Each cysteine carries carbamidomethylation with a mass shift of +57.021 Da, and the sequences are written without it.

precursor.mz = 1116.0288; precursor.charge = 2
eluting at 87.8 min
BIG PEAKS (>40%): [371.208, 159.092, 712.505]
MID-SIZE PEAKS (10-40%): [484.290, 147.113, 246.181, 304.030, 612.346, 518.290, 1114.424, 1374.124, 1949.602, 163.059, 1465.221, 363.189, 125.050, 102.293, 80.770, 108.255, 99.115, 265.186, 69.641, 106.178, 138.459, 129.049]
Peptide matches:
1) LAWLGAEVDEEANNSNSGGAVK: 0.90
Monoisotopic mass: 2230.0502 Da; Error: -3.2 ppm; Share of listed intensity explained: 48%; Bonds covered: 6 of 21; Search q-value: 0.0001; Source protein: Probable acetate kinase (CNAG_06432, J9W3A6); Protein positions: 377-398; Protein's organism: Cryptococcus neoformans
What each peak is: {"y1": 147.11, "imm(W)": 159.09, "y2": 246.18, "b3": 371.21, "b4": 484.29, "y6": 518.29, "b6": 612.35}

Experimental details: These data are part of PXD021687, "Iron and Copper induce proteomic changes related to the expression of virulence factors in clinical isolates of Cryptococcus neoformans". The analysed material came from Cryptococcus neoformans VNI. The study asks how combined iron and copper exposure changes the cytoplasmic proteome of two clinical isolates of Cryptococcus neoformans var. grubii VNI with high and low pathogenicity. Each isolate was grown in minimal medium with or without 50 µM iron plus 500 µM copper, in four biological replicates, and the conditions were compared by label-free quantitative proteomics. Sample conditions: strain: clinical isolate 2807 (VNI); material: cytoplasmic protein extract of yeast cells; medium: minimal medium. Proteolysis: trypsin. The data come from Q Exactive HF.